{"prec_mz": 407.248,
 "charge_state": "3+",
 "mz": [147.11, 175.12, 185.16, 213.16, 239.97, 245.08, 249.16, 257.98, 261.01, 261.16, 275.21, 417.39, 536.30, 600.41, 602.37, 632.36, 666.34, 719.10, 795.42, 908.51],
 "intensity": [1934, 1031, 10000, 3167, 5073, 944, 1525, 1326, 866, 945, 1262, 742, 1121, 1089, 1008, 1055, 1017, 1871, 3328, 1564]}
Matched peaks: y1+ +K (147.11), y2+ +K (275.21), y5+ +DEI (632.36), y6+ +Y (795.42), y7+ +L (908.51), b2+ +VL (213.16), a2+ (185.16), int. DE (245.08)
Suggested sequence: VLVLYDEIKK
Posterior probability: 50%
Other candidates: VLVLYDELKK (50%)
Leucine and isoleucine cannot be told apart here.

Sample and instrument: The sample was sourced from Homo sapiens. Recorded for this sample: material: cells; extract: streptavidin pull-down of biotinylated proteins. Digestion of the proteins employed trypsin. MS used: Q Exactive HF. Fragments with a clear isotope pattern were recalculated as singly charged ions.